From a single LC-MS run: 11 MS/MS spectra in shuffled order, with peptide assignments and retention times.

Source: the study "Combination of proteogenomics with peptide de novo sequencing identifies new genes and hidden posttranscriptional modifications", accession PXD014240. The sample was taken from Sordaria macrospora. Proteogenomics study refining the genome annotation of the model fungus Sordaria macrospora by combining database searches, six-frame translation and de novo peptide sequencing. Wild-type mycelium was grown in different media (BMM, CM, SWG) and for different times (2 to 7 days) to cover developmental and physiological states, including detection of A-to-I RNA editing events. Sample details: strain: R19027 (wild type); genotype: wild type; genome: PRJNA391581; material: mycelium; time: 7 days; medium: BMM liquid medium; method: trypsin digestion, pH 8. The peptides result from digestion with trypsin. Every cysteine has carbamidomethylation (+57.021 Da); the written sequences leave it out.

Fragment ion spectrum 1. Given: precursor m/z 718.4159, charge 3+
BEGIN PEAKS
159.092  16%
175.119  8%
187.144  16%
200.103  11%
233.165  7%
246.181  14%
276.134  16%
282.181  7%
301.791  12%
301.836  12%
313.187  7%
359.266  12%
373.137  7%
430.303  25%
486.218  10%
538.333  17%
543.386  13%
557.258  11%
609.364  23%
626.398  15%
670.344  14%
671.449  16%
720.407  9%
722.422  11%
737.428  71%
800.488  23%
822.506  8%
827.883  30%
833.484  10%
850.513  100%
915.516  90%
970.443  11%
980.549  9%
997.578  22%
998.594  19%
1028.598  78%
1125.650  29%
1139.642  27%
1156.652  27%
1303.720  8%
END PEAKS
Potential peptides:
1. KPALQAQLFQLDEQLALVK [0.99]
Interpreted peaks: 850.513 is b(8) | 915.516 is y(8) | 1028.598 is y(9) | 737.428 is b(7) | 1125.650 is b(10) | 1156.652 is y(10) | 1139.642 is y(10)-NH3 | 430.303 is y(4) | 609.364 is b(6) | 800.488 is y(7) | 997.578 is b(9) | 538.333 is b(5) | 276.134 is FQ internal | 671.449 is y(6) | 246.181 is y(2) | 543.386 is y(5) | 359.266 is y(3) | 200.103 is QA internal | 833.484 is b(8)-NH3 | 486.218 is QLDE internal | 980.549 is b(9)-NH3 | 720.407 is b(7)-NH3 | 1303.720 is y(11) | 282.181 is PAL internal | 373.137 is DEQ internal | 313.187 is ALQ internal
Retention time: 77.1 min

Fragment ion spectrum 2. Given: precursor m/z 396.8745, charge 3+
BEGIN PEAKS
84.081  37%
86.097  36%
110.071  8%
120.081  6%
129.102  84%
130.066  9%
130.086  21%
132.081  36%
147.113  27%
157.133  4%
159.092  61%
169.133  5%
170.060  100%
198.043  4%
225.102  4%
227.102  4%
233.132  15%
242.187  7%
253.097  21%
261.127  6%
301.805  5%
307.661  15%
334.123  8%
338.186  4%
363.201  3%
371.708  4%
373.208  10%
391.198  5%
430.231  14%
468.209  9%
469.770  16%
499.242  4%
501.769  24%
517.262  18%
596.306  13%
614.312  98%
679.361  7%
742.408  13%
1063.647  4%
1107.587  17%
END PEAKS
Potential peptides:
1. WM[+15.9949]LKPSGPEK [0.99]
Interpreted peaks: 614.312 is y(6) | 129.102 is y(1)-H2O | 159.092 is imm. W | 84.081 is imm. K-NH3 | 86.097 is imm. L/I | 147.113 is y(1) | 501.769 is y(9) 2+ | 130.086 is y(1)-NH3 | 517.262 is y(5) | 469.770 is y(9)-CH4SO 2+ | 307.661 is y(6) 2+ | 233.132 is M[+15.9949]L-CO internal | 430.231 is y(4) | 596.306 is y(6)-H2O | 742.408 is y(7) | 373.208 is y(3) | 468.209 is PSGPE internal | 130.066 is y(2)-NH3 2+ | 334.123 is b(2) | 242.187 is LK internal | 261.127 is M[+15.9949]L internal | 391.198 is p-NH3 3+ | 371.708 is y(7) 2+ | 227.102 is PE internal
Retention time: 19.9 min

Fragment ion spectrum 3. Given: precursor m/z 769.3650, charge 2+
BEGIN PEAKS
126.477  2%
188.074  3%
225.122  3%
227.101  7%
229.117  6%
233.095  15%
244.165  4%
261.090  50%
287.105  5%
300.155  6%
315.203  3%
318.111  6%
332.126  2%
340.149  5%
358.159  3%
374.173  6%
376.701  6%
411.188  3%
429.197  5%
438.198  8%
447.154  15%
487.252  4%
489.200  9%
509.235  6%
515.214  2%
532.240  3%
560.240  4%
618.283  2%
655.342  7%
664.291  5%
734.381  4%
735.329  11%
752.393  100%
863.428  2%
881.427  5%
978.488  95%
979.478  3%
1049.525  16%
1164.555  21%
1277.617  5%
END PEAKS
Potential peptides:
1. MEIDAPEPPAGDAPK [0.99]
Interpreted peaks: 752.393 is y(8) | 978.488 is y(10) | 261.090 is b(2) | 1164.555 is y(12) | 1049.525 is y(11) | 233.095 is a(2) | 489.200 is b(4) | 438.198 is PPAGD internal | 655.342 is y(7) | 227.101 is PE internal | 300.155 is IDA internal | 229.117 is ID internal | 376.701 is y(8) 2+ | 374.173 is b(3) | 509.235 is PPAGDA internal | 340.149 is EID-H2O internal | 881.427 is y(9) | 429.197 is EIDA internal | 560.240 is b(5) | 734.381 is y(8)-H2O | 244.165 is y(2) | 487.252 is y(5) | 532.240 is a(5) | 315.203 is y(3) | 358.159 is EID internal | 863.428 is y(9)-H2O
Retention time: 42.3 min

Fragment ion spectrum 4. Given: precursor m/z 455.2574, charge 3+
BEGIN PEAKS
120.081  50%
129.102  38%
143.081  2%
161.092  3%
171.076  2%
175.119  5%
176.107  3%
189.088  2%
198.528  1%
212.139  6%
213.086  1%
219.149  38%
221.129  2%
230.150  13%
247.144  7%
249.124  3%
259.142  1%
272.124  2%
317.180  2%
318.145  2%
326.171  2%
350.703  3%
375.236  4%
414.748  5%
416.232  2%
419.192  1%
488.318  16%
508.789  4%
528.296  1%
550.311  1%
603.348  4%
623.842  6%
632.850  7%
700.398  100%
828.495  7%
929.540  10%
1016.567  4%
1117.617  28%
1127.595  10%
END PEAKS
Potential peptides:
1. VFTSTKPDIVTR [0.99]
Interpreted peaks: 700.398 is y(6) | 120.081 is imm. F | 219.149 is a(2) | 1117.617 is y(10) | 488.318 is y(4) | 230.150 is TK internal | 929.540 is y(8) | 247.144 is b(2) | 828.495 is y(7) | 632.850 is y(11) 2+ | 623.842 is y(11)-H2O 2+ | 212.139 is TK-H2O internal | 414.748 is y(7) 2+ | 175.119 is y(1) | 508.789 is y(9) 2+ | 603.348 is y(5) | 1016.567 is y(9) | 375.236 is y(3) | 161.092 is TS-CO internal | 350.703 is y(6) 2+ | 249.124 is FT internal | 171.076 is TS-H2O internal | 221.129 is FT-CO internal | 189.088 is TS internal | 317.180 is STK internal | 326.171 is PDI internal | 259.142 is y(2)-NH3 | 550.311 is y(10)-H2O 2+ | 213.086 is PD internal
Retention time: 25.9 min

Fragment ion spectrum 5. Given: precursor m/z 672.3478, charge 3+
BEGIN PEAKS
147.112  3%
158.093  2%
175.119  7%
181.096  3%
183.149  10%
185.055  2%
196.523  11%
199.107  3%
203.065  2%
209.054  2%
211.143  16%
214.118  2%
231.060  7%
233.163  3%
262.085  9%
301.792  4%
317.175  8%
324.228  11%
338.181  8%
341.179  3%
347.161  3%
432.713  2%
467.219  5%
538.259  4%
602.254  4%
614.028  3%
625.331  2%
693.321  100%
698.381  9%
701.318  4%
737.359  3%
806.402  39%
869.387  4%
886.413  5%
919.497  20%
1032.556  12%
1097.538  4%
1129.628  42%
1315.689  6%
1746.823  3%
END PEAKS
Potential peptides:
1. GGM[+15.9949]PTAAVNAPLILPEEYR [0.99]
Interpreted peaks: 693.321 is y(5) | 1129.628 is y(9) | 806.402 is y(6) | 919.497 is y(7) | 211.143 is PL internal | 1032.556 is y(8) | 324.228 is PLI internal | 183.149 is PL-CO internal | 262.085 is b(3) | 698.381 is y(12)-H2O 2+ | 338.181 is y(2) | 175.119 is y(1) | 467.219 is y(3) | 886.413 is b(10) | 602.254 is b(7) | 538.259 is b(7)-CH4SO | 869.387 is b(10)-NH3 | 701.318 is b(8) | 347.161 is y(5) 2+ | 341.179 is PTAA internal | 181.096 is PT-H2O internal | 199.107 is PT internal | 158.093 is y(1)-NH3 | 214.118 is VN internal
Retention time: 70.6 min

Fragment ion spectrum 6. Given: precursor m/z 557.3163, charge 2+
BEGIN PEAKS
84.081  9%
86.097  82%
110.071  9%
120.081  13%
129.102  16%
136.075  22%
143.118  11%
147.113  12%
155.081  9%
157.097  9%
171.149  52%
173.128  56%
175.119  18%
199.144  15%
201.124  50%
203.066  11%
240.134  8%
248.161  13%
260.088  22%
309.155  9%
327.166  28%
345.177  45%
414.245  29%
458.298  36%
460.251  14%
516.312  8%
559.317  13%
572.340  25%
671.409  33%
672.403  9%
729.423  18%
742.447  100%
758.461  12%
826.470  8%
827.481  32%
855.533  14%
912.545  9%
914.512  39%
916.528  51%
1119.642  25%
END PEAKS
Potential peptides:
1. SNGIAVNPLTK [0.99]
Interpreted peaks: 742.447 is y(7) | 86.097 is imm. L/I | 458.298 is y(4) | 671.409 is y(6) | 572.340 is y(5) | 129.102 is y(1)-H2O | 855.533 is y(8) | 248.161 is y(2) | 147.113 is y(1) | 84.081 is imm. K-NH3 | 912.545 is y(9)
Retention time: 42.2 min

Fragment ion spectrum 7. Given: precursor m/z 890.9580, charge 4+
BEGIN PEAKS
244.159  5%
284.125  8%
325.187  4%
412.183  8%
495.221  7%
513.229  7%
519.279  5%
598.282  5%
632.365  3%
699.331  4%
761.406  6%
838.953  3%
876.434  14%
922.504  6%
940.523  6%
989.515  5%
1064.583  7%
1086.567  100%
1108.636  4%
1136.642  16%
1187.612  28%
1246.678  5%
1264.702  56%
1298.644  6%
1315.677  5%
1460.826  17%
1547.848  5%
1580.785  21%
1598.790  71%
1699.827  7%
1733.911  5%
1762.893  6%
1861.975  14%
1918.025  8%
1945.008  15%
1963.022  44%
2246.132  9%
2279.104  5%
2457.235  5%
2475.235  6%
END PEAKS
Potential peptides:
1. SIKERPQTPVQPVSEGQTPGEQTPIDELTSSPK [0.99]
Interpreted peaks: 1086.567 is y(10) | 1598.790 is y(15) | 1264.702 is b(11) | 1963.022 is b(18) | 1187.612 is y(11) | 1580.785 is y(15)-H2O | 1460.826 is b(13) | 1136.642 is b(10) | 1945.008 is b(18)-H2O | 876.434 is y(8) | 1861.975 is b(17) | 2246.132 is b(21) | 412.183 is PGEQ internal | 284.125 is PGE internal | 513.229 is PGEQT internal | 1699.827 is y(16) | 2475.235 is b(23) | 922.504 is b(8)-H2O | 761.406 is y(7) | 1298.644 is y(12)-NH3 | 940.523 is b(8) | 1315.677 is y(12) | 989.515 is y(9) | 519.279 is y(5) | 2457.235 is b(23)-H2O | 2279.104 is y(22)-H2O | 1733.911 is b(16) | 1547.848 is b(14) | 598.282 is PVSEGQ internal | 1246.678 is b(11)-H2O | 325.187 is PVQ internal | 838.953 is b(15) 2+ | 632.365 is y(6)
Retention time: 46.6 min

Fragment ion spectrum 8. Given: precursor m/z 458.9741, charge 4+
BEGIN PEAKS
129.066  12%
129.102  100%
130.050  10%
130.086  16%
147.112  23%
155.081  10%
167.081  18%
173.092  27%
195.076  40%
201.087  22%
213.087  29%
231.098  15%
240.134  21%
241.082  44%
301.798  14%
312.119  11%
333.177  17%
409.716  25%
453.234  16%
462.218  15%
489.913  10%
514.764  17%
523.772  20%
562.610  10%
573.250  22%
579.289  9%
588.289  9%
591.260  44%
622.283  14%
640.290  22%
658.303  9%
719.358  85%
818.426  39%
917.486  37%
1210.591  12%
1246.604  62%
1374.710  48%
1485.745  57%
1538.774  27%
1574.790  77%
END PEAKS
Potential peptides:
1. EEAEKAEEVVKEEGEK [0.99]
Interpreted peaks: 129.102 is y(1)-H2O | 719.358 is y(6) | 1574.790 is y(14) | 1246.604 is y(11) | 1485.745 is y(13)-H2O | 1374.710 is y(12) | 241.082 is b(2)-H2O | 591.260 is y(5) | 818.426 is y(7) | 917.486 is y(8) | 173.092 is EA-CO internal | 409.716 is y(7) 2+ | 147.112 is y(1) | 573.250 is y(5)-H2O | 640.290 is b(6)-H2O | 201.087 is EA internal | 523.772 is y(9) 2+ | 514.764 is y(9)-H2O 2+ | 333.177 is y(3) | 130.086 is y(1)-NH3 | 231.098 is a(2) | 462.218 is y(4) | 312.119 is b(3)-H2O | 658.303 is b(6) | 588.289 is y(10) 2+ | 579.289 is y(10)-H2O 2+
Retention time: 16.8 min

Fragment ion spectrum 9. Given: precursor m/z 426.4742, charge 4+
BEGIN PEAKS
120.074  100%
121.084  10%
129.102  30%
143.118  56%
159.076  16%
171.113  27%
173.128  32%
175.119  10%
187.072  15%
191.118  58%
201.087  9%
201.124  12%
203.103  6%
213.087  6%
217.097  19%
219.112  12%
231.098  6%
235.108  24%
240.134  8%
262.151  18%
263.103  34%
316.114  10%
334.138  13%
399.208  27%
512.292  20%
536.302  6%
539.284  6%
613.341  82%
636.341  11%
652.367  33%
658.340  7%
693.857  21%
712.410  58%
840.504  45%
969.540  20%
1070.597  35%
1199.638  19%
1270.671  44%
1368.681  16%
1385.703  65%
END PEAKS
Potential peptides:
1. VAFDAETEKVTLHSR [0.99]
Interpreted peaks: 613.341 is y(5) | 1385.703 is y(12) | 191.118 is AF-CO internal | 712.410 is y(6) | 143.118 is a(2) | 840.504 is y(7) | 1270.671 is y(11) | 1070.597 is y(9) | 263.103 is FD internal | 173.128 is VT-CO internal | 399.208 is y(3) | 171.113 is b(2) | 235.108 is FD-CO internal | 512.292 is y(4) | 969.540 is y(8) | 1199.638 is y(10) | 262.151 is y(2) | 159.076 is DA-CO internal | 1368.681 is y(12)-NH3 | 187.072 is DA internal | 334.138 is AFD internal | 219.112 is AF internal | 201.124 is VT internal | 175.119 is y(1) | 316.114 is DAE internal | 201.087 is AE internal | 231.098 is ET internal | 203.103 is ET-CO internal | 213.087 is ET-H2O internal
Retention time: 29.0 min

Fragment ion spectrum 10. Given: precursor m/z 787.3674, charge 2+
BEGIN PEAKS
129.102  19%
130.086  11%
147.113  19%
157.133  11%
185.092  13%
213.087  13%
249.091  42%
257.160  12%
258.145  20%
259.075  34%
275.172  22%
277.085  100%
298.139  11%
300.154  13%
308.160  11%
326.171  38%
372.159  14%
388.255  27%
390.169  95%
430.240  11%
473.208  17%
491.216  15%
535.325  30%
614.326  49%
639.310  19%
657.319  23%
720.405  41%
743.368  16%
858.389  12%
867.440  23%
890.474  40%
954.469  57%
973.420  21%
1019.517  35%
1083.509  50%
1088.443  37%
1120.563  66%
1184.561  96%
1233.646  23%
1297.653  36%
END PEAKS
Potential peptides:
1. M[+15.9949]ELTESM[+15.9949]GQFLQK [0.99]
Interpreted peaks: 277.085 is b(2) | 1184.561 is y(10) | 390.169 is b(3) | 1120.563 is y(10)-CH4SO | 954.469 is y(8) | 1083.509 is y(9) | 249.091 is a(2) | 720.405 is y(6) | 890.474 is y(8)-CH4SO | 326.171 is b(3)-CH4SO | 1297.653 is y(11) | 1019.517 is y(9)-CH4SO | 259.075 is b(2)-H2O | 535.325 is y(4) | 388.255 is y(3) | 1233.646 is y(11)-CH4SO | 867.440 is y(7) | 275.172 is y(2) | 258.145 is y(2)-NH3 | 129.102 is y(1)-H2O | 147.113 is y(1) | 473.208 is b(4)-H2O | 491.216 is b(4) | 372.159 is b(3)-H2O | 213.087 is b(2)-CH4SO | 257.160 is y(2)-H2O | 130.086 is y(1)-NH3
Another precursor seems to contribute: LADWDDDEPSPSAR, 2+, precursor 787.34. Ions: 300.154 is b(3) | 430.240 is y(4) | 614.326 is y(6) | 743.368 is y(7) | 858.389 is y(8) | 973.420 is y(9) | 1088.443 is y(10)
Retention time: 36.8 min

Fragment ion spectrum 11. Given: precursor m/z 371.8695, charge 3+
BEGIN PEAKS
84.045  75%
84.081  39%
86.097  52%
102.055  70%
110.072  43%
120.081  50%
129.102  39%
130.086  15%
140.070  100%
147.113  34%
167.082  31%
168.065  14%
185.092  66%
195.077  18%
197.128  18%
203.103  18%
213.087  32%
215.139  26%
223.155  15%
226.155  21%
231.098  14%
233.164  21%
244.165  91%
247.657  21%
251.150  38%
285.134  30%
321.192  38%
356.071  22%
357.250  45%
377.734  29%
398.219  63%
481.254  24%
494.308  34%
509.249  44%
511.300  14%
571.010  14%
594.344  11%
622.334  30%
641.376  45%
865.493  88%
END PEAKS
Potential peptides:
1. ETELFHLPK [0.99]
Interpreted peaks: 244.165 is y(2) | 865.493 is y(7)-H2O | 84.045 is imm. E-H2O | 102.055 is a(1) | 398.219 is LFH internal | 86.097 is imm. L/I | 120.081 is imm. F | 357.250 is y(3) | 641.376 is y(5) | 110.072 is imm. H | 84.081 is imm. K-NH3 | 129.102 is y(1)-H2O | 251.150 is HL internal | 321.192 is y(5) 2+ | 494.308 is y(4) | 147.113 is y(1) | 213.087 is b(2)-H2O | 285.134 is FH internal | 377.734 is y(6) 2+ | 247.657 is y(4) 2+ | 226.155 is y(2)-H2O | 203.103 is a(2) | 130.086 is y(1)-NH3 | 223.155 is HL-CO internal | 511.300 is LFHL internal | 231.098 is b(2)
Retention time: 41.9 min